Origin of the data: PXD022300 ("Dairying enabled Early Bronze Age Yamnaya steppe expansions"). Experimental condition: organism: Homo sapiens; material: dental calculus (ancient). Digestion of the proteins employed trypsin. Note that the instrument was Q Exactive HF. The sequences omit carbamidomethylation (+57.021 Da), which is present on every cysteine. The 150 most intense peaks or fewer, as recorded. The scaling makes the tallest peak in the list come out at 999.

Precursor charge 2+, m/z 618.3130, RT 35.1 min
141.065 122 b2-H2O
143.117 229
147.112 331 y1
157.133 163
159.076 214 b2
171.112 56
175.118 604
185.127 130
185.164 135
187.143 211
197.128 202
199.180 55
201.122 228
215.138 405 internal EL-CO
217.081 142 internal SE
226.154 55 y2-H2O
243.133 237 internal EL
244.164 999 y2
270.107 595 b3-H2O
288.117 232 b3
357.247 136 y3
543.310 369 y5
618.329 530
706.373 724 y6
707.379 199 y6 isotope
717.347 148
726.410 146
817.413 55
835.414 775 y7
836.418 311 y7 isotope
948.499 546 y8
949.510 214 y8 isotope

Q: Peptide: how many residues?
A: The peptide has 11 residues.

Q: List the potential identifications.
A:
- ASELEYGELPK | confident

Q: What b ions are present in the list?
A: b2 and b3.

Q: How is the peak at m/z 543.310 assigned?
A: The peak at m/z 543.310 comes from y5, that is, the last 5 residues (GELPK), charge 1+.

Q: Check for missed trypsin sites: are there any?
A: Missed cleavages: none.